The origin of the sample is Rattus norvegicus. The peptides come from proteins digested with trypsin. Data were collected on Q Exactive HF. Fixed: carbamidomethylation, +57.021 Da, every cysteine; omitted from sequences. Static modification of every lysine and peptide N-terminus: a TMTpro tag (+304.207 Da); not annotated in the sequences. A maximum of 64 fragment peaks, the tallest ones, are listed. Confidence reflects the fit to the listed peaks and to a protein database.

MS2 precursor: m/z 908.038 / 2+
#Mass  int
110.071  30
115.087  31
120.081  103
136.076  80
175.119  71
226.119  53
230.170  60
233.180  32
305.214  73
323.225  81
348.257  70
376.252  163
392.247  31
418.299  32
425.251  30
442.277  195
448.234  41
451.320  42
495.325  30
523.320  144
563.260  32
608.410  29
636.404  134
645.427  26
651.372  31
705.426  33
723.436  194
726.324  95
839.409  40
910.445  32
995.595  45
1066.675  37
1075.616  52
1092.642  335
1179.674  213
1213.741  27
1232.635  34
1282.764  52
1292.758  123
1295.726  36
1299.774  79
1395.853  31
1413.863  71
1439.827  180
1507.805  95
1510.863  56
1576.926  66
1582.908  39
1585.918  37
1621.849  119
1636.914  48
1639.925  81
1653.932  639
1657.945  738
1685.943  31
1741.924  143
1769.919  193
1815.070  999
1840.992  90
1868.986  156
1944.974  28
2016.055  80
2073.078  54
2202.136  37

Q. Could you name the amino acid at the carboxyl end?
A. Arginine (R).

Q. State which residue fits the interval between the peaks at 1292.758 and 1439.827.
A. Observed 147.069, residue mass 147.068, matched to phenylalanine (F).

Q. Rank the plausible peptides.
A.
1. AFLSPPTLLEGPLR 0.99

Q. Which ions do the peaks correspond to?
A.
120.081 F immonium
175.119 y1
305.214 intact tag
348.257 a1
376.252 b1
425.251 y4-NH3
442.277 y4
495.325 a2
523.320 b2
608.410 a3
636.404 b3
651.372 int PPTLLE
705.426 b4-H2O
723.436 b4
995.595 y9
1075.616 y10-NH3
1092.642 y10
1179.674 y11
1292.758 y12
1439.827 y13
1815.070 prec

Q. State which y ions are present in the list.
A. y1, y4, y9, y10, y11, y12 and y13.

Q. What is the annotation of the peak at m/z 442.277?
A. What appears at m/z 442.277 is y4, namely the last 4 residues (GPLR), charge 1+.

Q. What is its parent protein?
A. Melanoma inhibitory activity protein 2 (Mia2, A0A8I5ZSK4), residues 1137 to 1150.

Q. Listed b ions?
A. b1, b2, b3 and b4.